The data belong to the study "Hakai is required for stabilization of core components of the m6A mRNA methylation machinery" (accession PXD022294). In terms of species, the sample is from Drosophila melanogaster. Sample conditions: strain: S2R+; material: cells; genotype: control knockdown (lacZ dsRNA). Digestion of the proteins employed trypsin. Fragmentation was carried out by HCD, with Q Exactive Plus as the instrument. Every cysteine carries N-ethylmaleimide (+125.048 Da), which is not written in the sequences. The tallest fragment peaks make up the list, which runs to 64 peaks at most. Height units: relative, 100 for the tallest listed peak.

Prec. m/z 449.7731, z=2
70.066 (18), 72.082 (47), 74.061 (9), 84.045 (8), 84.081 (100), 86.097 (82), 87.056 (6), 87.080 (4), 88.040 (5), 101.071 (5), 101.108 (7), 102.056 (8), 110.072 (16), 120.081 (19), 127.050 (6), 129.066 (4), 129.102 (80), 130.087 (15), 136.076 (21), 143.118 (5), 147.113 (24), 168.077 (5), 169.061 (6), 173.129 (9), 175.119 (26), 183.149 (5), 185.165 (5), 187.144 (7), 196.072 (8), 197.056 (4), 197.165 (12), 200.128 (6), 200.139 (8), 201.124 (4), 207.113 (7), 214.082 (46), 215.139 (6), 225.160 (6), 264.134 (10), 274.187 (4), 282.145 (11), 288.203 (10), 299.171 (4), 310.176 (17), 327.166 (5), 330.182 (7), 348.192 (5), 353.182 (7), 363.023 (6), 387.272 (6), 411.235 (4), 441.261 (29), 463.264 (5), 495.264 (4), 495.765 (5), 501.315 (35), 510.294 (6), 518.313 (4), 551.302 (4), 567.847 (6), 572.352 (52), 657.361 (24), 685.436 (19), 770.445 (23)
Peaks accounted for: y1 at 147.113, y2 at 310.176, y4 at 510.294, y5 at 657.361, y6 at 770.445, y1-H2O at 129.102, y1-NH3 at 130.087, b2-NH3 at 225.160, a1 at 101.108, parent-NH3++ at 441.261, internal-LFS-H2O at 330.182, internal-LFS at 348.192, immonium K-NH3 at 84.081, immonium L/I at 86.097, immonium F at 120.081, immonium Y at 136.076
Proposed peptides: {"KLFSIYK": 0.99}
Formula: C45H71N9O10 | Mass error: -0.8 ppm | Bond coverage: 5 of 6 | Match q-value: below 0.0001 | Species: Drosophila melanogaster | Measured neutral mass: 897.532 Da